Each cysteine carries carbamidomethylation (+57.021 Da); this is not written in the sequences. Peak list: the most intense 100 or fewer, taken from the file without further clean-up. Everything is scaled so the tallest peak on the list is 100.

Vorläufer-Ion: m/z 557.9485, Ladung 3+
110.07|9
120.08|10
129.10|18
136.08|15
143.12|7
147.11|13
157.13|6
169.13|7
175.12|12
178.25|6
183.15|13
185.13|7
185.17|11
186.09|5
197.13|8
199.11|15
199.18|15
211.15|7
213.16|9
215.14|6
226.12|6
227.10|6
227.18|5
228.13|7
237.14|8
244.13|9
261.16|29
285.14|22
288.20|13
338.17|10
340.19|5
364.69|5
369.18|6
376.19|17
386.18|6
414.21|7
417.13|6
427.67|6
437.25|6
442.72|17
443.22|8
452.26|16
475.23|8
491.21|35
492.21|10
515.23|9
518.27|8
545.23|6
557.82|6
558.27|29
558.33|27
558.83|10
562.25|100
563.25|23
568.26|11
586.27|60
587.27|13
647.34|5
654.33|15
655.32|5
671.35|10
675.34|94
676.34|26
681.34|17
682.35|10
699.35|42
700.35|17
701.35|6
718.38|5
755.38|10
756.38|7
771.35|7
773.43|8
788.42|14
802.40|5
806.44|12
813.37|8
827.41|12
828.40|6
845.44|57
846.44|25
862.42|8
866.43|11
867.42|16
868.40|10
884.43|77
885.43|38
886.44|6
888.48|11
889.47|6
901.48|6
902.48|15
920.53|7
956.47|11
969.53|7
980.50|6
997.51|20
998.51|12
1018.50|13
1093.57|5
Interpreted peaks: 147.11 [y1] | 261.16 [y2] | 376.19 [y3] | 491.21 [y4] | 562.25 [y5] | 675.34 [y6] | 338.17 [y6++] | 788.42 [y7] | 845.44 [y8] | 285.14 [b2] | 386.18 [b3] | 515.23 [b4] | 586.27 [b5] | 699.35 [b6] | 827.41 [b7] | 414.21 [b7++] | 884.43 [b8] | 442.72 [b8++] | 997.51 [b9] | 129.10 [y1-H2O] | 244.13 [y2-NH3] | 545.23 [y5-NH3] | 956.47 [y9-NH3] | 568.26 [b5-H2O] | 681.34 [b6-H2O] | 866.43 [b8-H2O] | 980.50 [b9-NH3] | 1093.57 [b10-NH3] | 558.27 [a5] | 671.35 [a6] | 969.53 [a9] | 157.13 [int. AL-CO] | 185.13 [int. AL] | 186.09 [int. QG] | 199.18 [int. LL-CO] | 227.18 [int. LL] | 110.07 [immonium H] | 120.08 [immonium F] | 443.22 [b8++ iso1] | 492.21 [y4 iso1] | 563.25 [y5 iso1] | 587.27 [b5 iso1] | 676.34 [y6 iso1] | 682.35 [b6-H2O iso1] | 700.35 [b6 iso1] | 846.44 [y8 iso1] | 885.43 [b8 iso1] | 886.44 [b8 iso2] | 998.51 [b9 iso1]
Sequence: FHTEALQGLLADDNK
Est. probability: 0.99
Mass error: -1.6 ppm | Explained intensity: 69% | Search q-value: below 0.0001 | Organism: Caenorhabditis elegans | Measured neutral mass: 1670.824 Da | Residues whose order the peaks leave open: F1-H2

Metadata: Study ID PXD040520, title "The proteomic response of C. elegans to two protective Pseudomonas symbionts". Source species: Caenorhabditis elegans. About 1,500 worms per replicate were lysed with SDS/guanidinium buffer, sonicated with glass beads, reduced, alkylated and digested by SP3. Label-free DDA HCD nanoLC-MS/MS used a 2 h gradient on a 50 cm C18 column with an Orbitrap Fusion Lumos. Sample conditions: material: whole body; genotype: wild type; treatment: Pseudomonas lurida MYb11; time: 12 h post L4 (young adult); medium: peptone-free medium plates. Digestion: trypsin. Spectra were acquired by HCD fragmentation; the instrument was Orbitrap Fusion Lumos.